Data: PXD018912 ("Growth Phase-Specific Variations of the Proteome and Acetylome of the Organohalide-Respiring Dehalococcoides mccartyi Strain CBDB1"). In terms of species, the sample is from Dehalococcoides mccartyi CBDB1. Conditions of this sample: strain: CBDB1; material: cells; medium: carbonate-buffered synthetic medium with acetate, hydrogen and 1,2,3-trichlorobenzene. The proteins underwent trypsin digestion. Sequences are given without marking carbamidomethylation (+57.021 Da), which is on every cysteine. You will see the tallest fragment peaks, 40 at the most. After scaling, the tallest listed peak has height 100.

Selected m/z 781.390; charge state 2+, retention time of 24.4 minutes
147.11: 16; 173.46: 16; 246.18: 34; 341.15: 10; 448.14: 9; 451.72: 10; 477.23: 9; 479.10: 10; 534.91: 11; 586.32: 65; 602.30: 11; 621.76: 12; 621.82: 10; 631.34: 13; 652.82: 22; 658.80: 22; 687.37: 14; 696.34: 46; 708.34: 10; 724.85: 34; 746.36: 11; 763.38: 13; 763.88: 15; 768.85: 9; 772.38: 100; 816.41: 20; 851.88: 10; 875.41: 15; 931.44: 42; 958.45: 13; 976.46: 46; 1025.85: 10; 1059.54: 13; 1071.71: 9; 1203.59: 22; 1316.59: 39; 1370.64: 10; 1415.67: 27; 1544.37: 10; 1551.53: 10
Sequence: LGSTGSKDETPGGEVK
Confidence: 99%
Formula: C64H108N18O27; Calculated mass: 1560.7631 Da; Explained intensity: 78%; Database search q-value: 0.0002; Protein's organism: Dehalococcoides mccartyi
Labelled peaks:
* 772.38 = precursor-H2O²⁺
* 586.32 = y6
* 976.46 = b10
* 696.34 = y14²⁺
* 931.44 = y9
* 1316.59 = b14
* 724.85 = y15²⁺
* 246.18 = y2
* 1415.67 = b15
* 1203.59 = y12
* 658.80 = b14²⁺
* 652.82 = y13²⁺
* 816.41 = y8
* 147.11 = y1
* 875.41 = b9
* 687.37 = y7
* 1059.54 = y10
* 631.34 = b7
* 958.45 = b10-H2O
* 602.30 = y12²⁺
* 746.36 = b8
* 708.34 = b15²⁺
* 341.15 = int. PGGE